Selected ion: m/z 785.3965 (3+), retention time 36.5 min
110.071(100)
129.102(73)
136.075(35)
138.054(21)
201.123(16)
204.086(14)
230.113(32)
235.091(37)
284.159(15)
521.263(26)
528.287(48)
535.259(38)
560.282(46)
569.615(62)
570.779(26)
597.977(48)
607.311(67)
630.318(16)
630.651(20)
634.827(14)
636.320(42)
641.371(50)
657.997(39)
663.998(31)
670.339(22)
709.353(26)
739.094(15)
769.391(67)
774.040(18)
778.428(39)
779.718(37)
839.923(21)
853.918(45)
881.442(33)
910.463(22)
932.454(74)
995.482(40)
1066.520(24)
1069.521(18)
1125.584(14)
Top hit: LDGTRKPVEEYANCHLARAPN
Probability: 90%
Next best: none close
Monoisotopic mass: 2353.1597 Da
Mass error: +3.4 ppm
Matched intensity: 37%
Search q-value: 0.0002
Organism: Homo sapiens
Precursor neutral mass: 2353.168 Da
Stretches of unproven order: L1-D2, G3-E10, A17-A19, P20-N21
Explained peaks:
y2	230.113
y5	528.287
y6	641.371
y7	778.428
y8	881.442
y9	995.482
y10	1066.520
y19+++	709.353
b10	1125.584
b11-NH3++	636.320
a2	201.123
prec-NH3+++	779.718
Imm-H	110.071
Imm-Y	136.075

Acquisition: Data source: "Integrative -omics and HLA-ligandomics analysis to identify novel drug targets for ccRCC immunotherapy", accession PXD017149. Sampled organism(s): Homo sapiens. Sample details: material: tumor tissue; clinical group: clear cell renal cell carcinoma; extract: HLA class II peptides (Tü39 and L243 immunoprecipitation). Keep in mind that nobody digested this sample with a protease before measuring it. Instrument: LTQ Orbitrap; fragmentation: HCD.